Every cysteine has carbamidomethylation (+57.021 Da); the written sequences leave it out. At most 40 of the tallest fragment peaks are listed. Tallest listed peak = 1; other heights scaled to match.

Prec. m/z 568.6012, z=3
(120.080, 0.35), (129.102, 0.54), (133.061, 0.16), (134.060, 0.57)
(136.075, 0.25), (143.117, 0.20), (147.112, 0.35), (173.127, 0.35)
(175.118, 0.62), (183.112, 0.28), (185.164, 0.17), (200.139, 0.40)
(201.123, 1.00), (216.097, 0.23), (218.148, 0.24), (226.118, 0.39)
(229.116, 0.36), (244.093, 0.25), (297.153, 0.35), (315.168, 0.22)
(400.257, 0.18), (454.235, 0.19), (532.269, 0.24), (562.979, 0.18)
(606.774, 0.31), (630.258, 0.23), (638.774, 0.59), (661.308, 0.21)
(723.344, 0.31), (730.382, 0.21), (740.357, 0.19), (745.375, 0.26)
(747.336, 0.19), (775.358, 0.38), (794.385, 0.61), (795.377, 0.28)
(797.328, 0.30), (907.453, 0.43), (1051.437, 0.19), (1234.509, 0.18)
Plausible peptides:
* VTNLPQEM(+15.99)NEDELR (almost certain)
PTMs: oxidation on M8; Calculated monoisotopic mass: 1702.7832 Da; Mass error: -0.8 ppm; Share of listed intensity explained: 39%; Bonds covered: 8 of 13; Protein match: Eukaryotic translation initiation factor 3 subunit G (eif-3.G, Q19706); Protein's organism: Caenorhabditis elegans; Measured neutral mass: 1702.782 Da; Residues the ladder does not order: V1-T2, P5-Q6, E7-M8, D11-L13
Peaks accounted for:
(120.080, 0.35) "unassigned", (129.102, 0.54) "unassigned", (133.061, 0.16) "unassigned", (134.060, 0.57) "unassigned"
(136.075, 0.25) "unassigned", (143.117, 0.20) "unassigned", (147.112, 0.35) "unassigned", (173.127, 0.35) "a2"
(175.118, 0.62) "y1", (183.112, 0.28) "b2-H2O", (185.164, 0.17) "unassigned", (200.139, 0.40) "unassigned"
(201.123, 1.00) "b2", (216.097, 0.23) "unassigned", (218.148, 0.24) "unassigned", (226.118, 0.39) "unassigned"
(229.116, 0.36) "unassigned", (244.093, 0.25) "unassigned", (297.153, 0.35) "b3-H2O", (315.168, 0.22) "b3"
(400.257, 0.18) "unassigned", (454.235, 0.19) "unassigned", (532.269, 0.24) "y4", (562.979, 0.18) "unassigned"
(606.774, 0.31) "y10-CH4SO^2", (630.258, 0.23) "y10-NH3^2", (638.774, 0.59) "y10^2", (661.308, 0.21) "y5"
(723.344, 0.31) "unassigned", (730.382, 0.21) "unassigned", (740.357, 0.19) "unassigned", (745.375, 0.26) "unassigned"
(747.336, 0.19) "unassigned", (775.358, 0.38) "y6", (794.385, 0.61) "unassigned", (795.377, 0.28) "unassigned"
(797.328, 0.30) "unassigned", (907.453, 0.43) "unassigned", (1051.437, 0.19) "y8", (1234.509, 0.18) "unassigned"

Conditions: In terms of species, the sample is from Caenorhabditis elegans. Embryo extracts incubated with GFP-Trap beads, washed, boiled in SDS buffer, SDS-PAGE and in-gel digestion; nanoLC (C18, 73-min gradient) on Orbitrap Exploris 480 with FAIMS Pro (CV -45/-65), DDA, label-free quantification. The sample: material: embryos; treatment: heat stress (26 °C); extract: GFP-Trap immunoprecipitation. The proteins underwent trypsin digestion. Instrument: Orbitrap Exploris 480, HCD.